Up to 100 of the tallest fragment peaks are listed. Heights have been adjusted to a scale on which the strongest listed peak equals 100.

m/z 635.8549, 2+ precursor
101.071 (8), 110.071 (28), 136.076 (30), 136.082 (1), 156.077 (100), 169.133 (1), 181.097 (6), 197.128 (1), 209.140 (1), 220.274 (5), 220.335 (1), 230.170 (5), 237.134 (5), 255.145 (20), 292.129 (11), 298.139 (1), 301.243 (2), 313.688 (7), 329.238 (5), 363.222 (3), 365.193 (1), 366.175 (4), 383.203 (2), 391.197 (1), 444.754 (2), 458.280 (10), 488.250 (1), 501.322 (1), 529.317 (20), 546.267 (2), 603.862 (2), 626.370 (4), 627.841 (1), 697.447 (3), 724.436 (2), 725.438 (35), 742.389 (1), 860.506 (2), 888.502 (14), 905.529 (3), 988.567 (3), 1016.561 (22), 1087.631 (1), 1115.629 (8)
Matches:
#1 [TMT6plex]-VEAPVYQVH, 99%
Formula: C56[13C]4H92N13[15N]O16 | Theoretical neutral mass: 1269.6920 Da | Precursor mass error: +2.5 ppm | Intensity explained: 91% | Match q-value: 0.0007 | From protein: Alanine racemase (alr, A0ABX6NIQ9) | Residues: 258-266 | Organism: Oceanidesulfovibrio marinus | Precursor neutral mass: 1269.695 Da | Residues the ladder does not order: none
Matched peaks: 156.08 -> y1, 725.44 -> b5, 136.08 -> Imm-Y, 110.07 -> Imm-H, 1016.56 -> b7, 255.15 -> y2, 529.32 -> b3, 888.50 -> b6, 292.13 -> YQ internal, 458.28 -> b2, 101.07 -> Imm-Q, 1115.63 -> b8, 237.13 -> y2-H2O, 329.24 -> b1, 230.17 -> whole tag, 626.37 -> b4, 366.18 -> y3-NH3, 697.45 -> a5, 988.57 -> a7, 860.51 -> a6, 301.24 -> a1, 546.27 -> y4, 383.20 -> y3, 298.14 -> EAP internal, 1087.63 -> a8, 365.19 -> y3-H2O, 197.13 -> PV internal, 488.25 -> PVYQ internal, 742.39 -> y6, 501.32 -> a3, 169.13 -> PV-CO internal, 391.20 -> VYQ internal

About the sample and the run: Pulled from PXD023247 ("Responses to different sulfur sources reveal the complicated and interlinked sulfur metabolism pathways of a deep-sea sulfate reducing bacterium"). The material is from Oceanidesulfovibrio marinus. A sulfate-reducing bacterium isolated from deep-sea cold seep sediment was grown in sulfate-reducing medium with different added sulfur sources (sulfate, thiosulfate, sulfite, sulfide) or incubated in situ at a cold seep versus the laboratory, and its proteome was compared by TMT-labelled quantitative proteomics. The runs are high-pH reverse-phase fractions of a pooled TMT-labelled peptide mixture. Proteolysis was carried out with trypsin. Data were collected with HCD fragmentation on Q Exactive Plus.